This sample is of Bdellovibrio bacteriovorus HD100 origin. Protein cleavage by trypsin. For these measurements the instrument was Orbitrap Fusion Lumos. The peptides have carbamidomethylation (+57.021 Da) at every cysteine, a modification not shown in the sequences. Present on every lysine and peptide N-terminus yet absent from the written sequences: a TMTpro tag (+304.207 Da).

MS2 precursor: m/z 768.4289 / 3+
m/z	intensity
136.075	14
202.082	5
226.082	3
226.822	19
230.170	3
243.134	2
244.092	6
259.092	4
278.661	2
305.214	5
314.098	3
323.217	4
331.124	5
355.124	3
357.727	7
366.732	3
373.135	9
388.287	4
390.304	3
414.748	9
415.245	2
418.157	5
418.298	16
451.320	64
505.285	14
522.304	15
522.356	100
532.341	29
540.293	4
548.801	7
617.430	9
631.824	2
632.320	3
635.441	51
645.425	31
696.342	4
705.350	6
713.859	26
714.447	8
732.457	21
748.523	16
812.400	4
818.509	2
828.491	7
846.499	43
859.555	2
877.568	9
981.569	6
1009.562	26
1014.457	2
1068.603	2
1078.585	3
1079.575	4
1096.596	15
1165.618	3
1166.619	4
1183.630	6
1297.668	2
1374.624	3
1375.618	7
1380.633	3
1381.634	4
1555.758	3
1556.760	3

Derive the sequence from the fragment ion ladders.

The uncharged mass of the precursor at m/z 768.4289 (3+) is 2302.265 Da.

y ions in order from the C-terminus, measured from water plus a proton (19.018):
y1 451.320: +432.302 = K(+304.21)
y2 522.356: +71.036 = A
y3 635.441: +113.085 = L/I
y4 748.523: +113.082 = L/I
y5 877.568: +129.045 = E
From the last y ion up to MH+: 1425.70 = residues not identified by this step

b series, N-terminal residue first, counted from a proton (1.007):
b1 418.298: +417.291 = L/I with the terminal +304.21
b2 532.341: +114.043 = N
b3 645.425: +113.084 = L/I
b4 732.457: +87.032 = S
b5 846.499: +114.042 = N
b6 1009.562: +163.063 = Y
b7 1096.596: +87.034 = S
b8 1183.630: +87.034 = S
b9 1297.668: +114.038 = N
b11 1555.758: +258.090 = maybe E + E

Joining the ladders at b 1297.668 and y 877.568: 129.04 = E

For the matched peptide, INISNYSSNEELLAK, the calculated mass is 2302.267 Da. The masses do not tell L from I, so that choice is not read from the ladders.

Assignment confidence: high
Labelled peaks: imm Y = 136.075, int SN = 202.082, int NE-H2O = 226.082, int EL = 243.134, int NE = 244.092, int EE = 259.092, intact tag = 305.214, int SNE = 331.124, int NEE-H2O = 355.124, int NEE = 373.135, a1 = 390.304, int SSNE = 418.157, b1 = 418.298, y1 = 451.320, y2 = 522.356, b2 = 532.341, a3 = 617.430, y3 = 635.441, b3 = 645.425, b4-H2O = 714.447, b4 = 732.457, y4 = 748.523, a5 = 818.509, b5-H2O = 828.491, b5 = 846.499, y5-H2O = 859.555, y5 = 877.568, a6 = 981.569, b6 = 1009.562, a7 = 1068.603, b7-H2O = 1078.585, b7-NH3 = 1079.575, b7 = 1096.596, b8-H2O = 1165.618, b8-H2O iso1 = 1166.619, b8 = 1183.630, b9 = 1297.668, b11 = 1555.758, b11 iso1 = 1556.760